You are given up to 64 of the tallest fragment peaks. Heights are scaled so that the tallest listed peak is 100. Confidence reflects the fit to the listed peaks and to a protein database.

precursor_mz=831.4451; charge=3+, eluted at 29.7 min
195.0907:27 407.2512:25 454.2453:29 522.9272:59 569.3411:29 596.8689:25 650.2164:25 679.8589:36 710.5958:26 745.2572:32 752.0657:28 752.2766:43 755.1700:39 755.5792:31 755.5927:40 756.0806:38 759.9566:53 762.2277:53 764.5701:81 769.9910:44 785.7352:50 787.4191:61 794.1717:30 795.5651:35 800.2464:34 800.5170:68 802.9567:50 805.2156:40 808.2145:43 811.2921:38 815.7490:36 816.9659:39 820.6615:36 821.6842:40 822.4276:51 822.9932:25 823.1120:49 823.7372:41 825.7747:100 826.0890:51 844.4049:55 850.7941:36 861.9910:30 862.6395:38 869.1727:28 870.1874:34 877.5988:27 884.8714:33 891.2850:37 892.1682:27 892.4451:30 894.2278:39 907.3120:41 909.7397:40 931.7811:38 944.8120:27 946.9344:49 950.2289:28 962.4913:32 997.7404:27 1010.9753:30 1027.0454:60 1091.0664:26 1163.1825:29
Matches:
- (pyro)-QKEATTEQQLRELFEKQKFK, probability 60%
- anything else, probability 40%
Precursor neutral mass: 2491.313 Da
Assignments:
825.7747: precursor-NH3+++
1027.0454: y16++
1091.0664: b18-H2O++

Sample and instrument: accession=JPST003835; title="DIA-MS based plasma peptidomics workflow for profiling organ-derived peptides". Biological source: Mus musculus. Endogenous peptide extraction from mouse plasma (6 µL equivalent) and organs (400 µg equivalent); timsTOF HT LC-MS with DDA and DIA acquisition; some liver DDA runs compare precursor charge ranges 1-5 and 2-5. Recorded for this sample: material: liver; extract: endogenous peptide extract. No protease was used to prepare these peptides. Acquisition instrument: timsTOF HT.